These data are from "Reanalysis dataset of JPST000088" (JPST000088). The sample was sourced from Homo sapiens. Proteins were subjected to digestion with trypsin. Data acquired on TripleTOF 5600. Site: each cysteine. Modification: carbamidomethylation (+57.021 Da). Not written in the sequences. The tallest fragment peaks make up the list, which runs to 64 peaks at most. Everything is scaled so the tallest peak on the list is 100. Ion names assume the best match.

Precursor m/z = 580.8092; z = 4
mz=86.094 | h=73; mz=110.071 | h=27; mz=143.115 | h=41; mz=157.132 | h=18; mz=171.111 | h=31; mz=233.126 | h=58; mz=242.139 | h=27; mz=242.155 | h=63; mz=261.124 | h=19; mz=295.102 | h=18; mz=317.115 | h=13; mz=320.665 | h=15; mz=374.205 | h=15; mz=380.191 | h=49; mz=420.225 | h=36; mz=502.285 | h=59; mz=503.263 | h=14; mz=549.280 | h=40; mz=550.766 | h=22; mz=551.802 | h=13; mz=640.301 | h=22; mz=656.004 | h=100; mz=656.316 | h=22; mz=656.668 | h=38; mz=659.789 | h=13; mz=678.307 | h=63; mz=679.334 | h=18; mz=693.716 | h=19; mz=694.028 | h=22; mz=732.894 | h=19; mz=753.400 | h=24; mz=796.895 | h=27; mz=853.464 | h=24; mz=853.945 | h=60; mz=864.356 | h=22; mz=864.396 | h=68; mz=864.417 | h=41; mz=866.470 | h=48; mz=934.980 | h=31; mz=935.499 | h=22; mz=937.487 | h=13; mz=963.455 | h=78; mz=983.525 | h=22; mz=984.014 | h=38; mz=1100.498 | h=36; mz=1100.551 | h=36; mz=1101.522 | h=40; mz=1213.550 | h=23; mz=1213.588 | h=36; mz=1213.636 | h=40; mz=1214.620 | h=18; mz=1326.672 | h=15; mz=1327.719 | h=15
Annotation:
420.225 → y4
678.307 → y6 +EE
864.396 → y7 +W
963.455 → y8 +V
1100.498 → y9 +H
550.766 → y9++
1213.588 → y10 +I
1326.672 → y11 +I
796.895 → y13++ +EH
934.980 → y15++ +YL
656.004 → y16+++ +P
171.111 → b2 +GL
143.115 → a2
374.205 → int(IPY)
380.191 → int(LEH)
753.400 → int(PYLEHI)
86.094 → imm. L/I
110.071 → imm. H
Possible sequences:
- GLAIPYLEHIIHVWEETGSR | 0.99
Calculated monoisotopic mass: 2319.2012 Da; Precursor mass error: +2.8 ppm; Intensity explained: 44%; Bond coverage: 11 of 19; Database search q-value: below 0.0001; Source protein: Vam6/Vps39-like protein (VPS39, Q96JC1); Location: 598-617; Organism: Homo sapiens; Precursor neutral mass: 2319.208 Da